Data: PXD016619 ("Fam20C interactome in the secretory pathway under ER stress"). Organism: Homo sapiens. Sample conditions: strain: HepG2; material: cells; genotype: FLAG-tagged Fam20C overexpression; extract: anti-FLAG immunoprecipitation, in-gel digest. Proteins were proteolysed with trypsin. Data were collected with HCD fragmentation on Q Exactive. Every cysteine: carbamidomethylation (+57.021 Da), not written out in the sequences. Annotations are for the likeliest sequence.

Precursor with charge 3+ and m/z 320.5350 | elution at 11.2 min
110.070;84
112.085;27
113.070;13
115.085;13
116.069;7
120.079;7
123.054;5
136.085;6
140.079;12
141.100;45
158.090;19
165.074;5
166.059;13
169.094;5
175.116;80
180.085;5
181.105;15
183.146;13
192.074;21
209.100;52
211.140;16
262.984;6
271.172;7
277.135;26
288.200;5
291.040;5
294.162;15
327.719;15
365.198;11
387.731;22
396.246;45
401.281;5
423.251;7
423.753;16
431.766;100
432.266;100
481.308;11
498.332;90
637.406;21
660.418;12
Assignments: 175.12 -> y1; 288.20 -> y2; 401.28 -> y3; 498.33 -> y4; 327.72 -> y5 2+; 396.25 -> y6 2+; 431.77 -> y7 2+; 169.09 -> b2; 158.09 -> y1-NH3; 271.17 -> y2-NH3; 481.31 -> y4-NH3; 637.41 -> y5-NH3; 387.73 -> y6-NH3 2+; 423.25 -> y7-NH3 2+; 141.10 -> a2; 181.11 -> int(AH-CO); 183.15 -> int(PL-CO); 209.10 -> int(AH); 211.14 -> int(PL); 294.16 -> int(HR); 365.20 -> int(AHR); 110.07 -> imm. H; 112.09 -> imm. R-NH3; 432.27 -> y7 2+ isotope
Candidate sequences:
  PAHRPLLR (confidence 0.99)
Theoretical neutral mass: 958.5825 Da; Precursor mass error: +0.7 ppm; Explained intensity: 83%; Termini: one end was not made by the enzyme; Order taken from the database: none